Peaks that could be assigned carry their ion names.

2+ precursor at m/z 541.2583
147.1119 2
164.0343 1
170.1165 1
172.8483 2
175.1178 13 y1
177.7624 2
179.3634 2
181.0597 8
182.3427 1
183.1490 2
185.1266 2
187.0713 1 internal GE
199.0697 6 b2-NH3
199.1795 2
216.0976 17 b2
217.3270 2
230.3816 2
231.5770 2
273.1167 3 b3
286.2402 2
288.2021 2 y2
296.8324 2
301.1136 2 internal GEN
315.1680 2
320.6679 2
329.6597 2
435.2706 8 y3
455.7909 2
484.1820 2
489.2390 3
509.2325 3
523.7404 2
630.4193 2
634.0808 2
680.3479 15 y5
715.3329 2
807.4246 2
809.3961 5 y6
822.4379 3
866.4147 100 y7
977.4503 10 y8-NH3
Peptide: SQGENMFLR, probability 99%
Mods: none
Formula: C45H72N14O15S
Theoretical neutral mass: 1080.5022 Da
Precursor error: -0.2 ppm
Bonds covered: 6 of 8
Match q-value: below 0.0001
Peptide ends: one end was not made by the enzyme
Stretches of unproven order: S1-Q2, N5-M6

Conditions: organism=Homo sapiens. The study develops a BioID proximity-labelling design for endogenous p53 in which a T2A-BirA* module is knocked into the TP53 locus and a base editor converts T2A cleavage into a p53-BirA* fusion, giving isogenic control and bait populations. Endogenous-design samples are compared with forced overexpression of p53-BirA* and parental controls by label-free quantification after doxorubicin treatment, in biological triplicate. The digesting enzyme was trypsin. Measured on Q Exactive. Fragments with a clear isotope pattern were recalculated as singly charged ions.